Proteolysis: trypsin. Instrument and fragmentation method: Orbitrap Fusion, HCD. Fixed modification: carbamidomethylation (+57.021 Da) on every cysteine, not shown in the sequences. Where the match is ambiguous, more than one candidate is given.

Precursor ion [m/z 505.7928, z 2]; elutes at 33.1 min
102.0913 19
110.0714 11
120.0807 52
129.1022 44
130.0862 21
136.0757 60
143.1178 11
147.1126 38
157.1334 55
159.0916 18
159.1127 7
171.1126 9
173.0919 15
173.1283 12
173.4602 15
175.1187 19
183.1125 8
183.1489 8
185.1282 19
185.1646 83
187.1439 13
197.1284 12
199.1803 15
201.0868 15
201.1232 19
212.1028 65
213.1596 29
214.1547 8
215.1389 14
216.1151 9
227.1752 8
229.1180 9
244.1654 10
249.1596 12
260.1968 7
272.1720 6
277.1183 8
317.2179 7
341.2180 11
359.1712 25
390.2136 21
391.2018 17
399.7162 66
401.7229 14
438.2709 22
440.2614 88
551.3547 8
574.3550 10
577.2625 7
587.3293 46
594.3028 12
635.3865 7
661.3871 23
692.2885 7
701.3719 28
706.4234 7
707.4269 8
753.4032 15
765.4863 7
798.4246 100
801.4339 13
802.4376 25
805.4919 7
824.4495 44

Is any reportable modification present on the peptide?
No modifications to list.

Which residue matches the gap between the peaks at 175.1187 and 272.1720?
The gap equals 97.0533 and corresponds to proline (P), which has a residue mass of 97.0528.

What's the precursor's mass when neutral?
First m/z − 1.00728, then × 2: 1009.571 Da.

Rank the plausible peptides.
IVPNFPAPR [99%]

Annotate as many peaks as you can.
120.0807 is imm(F), 175.1187 is y1, 185.1646 is a2, 213.1596 is b2, 272.1720 is y2, 359.1712 is int(PNF), 391.2018 is y7-NH3++, 399.7162 is y7++, 440.2614 is y4, 587.3293 is y5, 701.3719 is y6, 798.4246 is y7

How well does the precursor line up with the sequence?
That is an error of +0.1 ppm, since the calculated m/z is 505.7927.

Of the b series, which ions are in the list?
b2.

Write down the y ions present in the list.
y1, y2, y4, y5, y6 and y7.